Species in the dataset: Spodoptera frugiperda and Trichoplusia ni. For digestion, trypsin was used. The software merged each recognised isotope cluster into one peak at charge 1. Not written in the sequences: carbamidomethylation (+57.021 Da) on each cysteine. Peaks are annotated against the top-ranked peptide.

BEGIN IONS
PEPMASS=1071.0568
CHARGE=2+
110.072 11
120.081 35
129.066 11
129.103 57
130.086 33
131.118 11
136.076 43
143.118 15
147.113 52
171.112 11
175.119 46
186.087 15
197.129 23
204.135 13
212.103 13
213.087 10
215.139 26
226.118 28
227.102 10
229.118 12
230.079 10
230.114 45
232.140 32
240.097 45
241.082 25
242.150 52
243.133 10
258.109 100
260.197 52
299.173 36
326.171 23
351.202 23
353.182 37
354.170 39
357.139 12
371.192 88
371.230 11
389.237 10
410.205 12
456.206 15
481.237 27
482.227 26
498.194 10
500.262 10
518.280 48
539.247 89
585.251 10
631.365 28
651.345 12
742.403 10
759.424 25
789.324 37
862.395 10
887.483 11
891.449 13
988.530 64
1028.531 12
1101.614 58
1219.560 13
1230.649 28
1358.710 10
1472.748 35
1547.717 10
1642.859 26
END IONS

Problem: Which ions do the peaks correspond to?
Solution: {"147.113": "y1 +K", "260.197": "y2 +L", "389.237": "y3 +E", "518.280": "y4 +E", "631.365": "y5 +I", "759.424": "y6 +Q", "887.483": "y7 +Q", "988.530": "y8 +T", "1101.614": "y9 +L", "1230.649": "y10 +E", "1358.710": "y11 +Q", "1472.748": "y12 +N", "1642.859": "y14 +GL", "258.109": "b2 +QE", "371.192": "b3 +L", "129.103": "y1-H2O", "130.086": "y1-NH3", "371.230": "y3-H2O", "742.403": "y6-NH3", "240.097": "b2-H2O", "241.082": "b2-NH3", "353.182": "b3-H2O", "354.170": "b3-NH3", "481.237": "b4-H2O", "482.227": "b4-NH3", "539.247": "b5-NH3", "651.345": "b6-H2O", "230.114": "a2", "143.118": "internal GL-CO", "171.112": "internal GL", "186.087": "internal QG", "197.129": "internal LT-H2O", "215.139": "internal LT", "242.150": "internal LQ", "243.133": "internal EL", "299.173": "internal LQG"}

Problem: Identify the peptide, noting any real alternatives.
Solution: QELQGLNQELTQQIEELK (confident)